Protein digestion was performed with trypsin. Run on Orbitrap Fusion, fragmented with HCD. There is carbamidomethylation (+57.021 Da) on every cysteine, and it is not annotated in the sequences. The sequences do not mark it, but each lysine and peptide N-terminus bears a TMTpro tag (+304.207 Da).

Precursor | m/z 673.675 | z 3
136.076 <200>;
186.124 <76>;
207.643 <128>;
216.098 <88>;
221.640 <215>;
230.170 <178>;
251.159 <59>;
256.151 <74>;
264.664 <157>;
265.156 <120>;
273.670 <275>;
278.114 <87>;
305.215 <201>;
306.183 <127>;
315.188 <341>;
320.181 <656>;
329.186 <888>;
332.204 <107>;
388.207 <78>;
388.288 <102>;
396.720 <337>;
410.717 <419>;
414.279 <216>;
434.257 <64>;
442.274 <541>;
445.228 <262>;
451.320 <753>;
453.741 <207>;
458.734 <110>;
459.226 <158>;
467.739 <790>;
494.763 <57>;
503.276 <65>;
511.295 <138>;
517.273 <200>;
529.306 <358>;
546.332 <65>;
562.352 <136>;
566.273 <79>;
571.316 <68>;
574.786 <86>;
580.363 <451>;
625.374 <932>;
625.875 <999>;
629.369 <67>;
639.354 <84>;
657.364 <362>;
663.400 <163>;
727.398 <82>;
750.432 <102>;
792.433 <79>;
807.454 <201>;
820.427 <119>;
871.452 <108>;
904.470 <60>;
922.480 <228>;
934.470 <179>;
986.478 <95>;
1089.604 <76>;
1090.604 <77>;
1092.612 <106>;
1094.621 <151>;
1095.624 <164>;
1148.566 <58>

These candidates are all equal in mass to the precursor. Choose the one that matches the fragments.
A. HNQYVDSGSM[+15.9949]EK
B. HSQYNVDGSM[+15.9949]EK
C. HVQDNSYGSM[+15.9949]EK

B, that is, HSQYNVDGSM[+15.9949]EK. The matched b and y ions number 8 for A, 18 for B and 8 for C.

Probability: 0.99
Ion assignments:
mz,ion
451.320,y1
580.363,y2
727.398,y3
871.452,y5
986.478,y6
442.274,b1
221.640,b1^2
529.306,b2
265.156,b2^2
657.364,b3
329.186,b3^2
820.427,b4
410.717,b4^2
934.470,b5
467.739,b5^2
517.273,b6^2
1148.566,b7
574.786,b7^2
562.352,y2-H2O
663.400,y3-CH4SO
750.432,y4-CH4SO
807.454,y5-CH4SO
922.480,y6-CH4SO
511.295,b2-H2O
256.151,b2-H2O^2
639.354,b3-H2O
320.181,b3-H2O^2
458.734,b5-H2O^2
459.226,b5-NH3^2
566.273,b7-NH3^2
414.279,a1
629.369,a3
792.433,a4
216.098,int(SQ)
278.114,int(YN)
136.076,imm(Y)
305.215,cleaved tag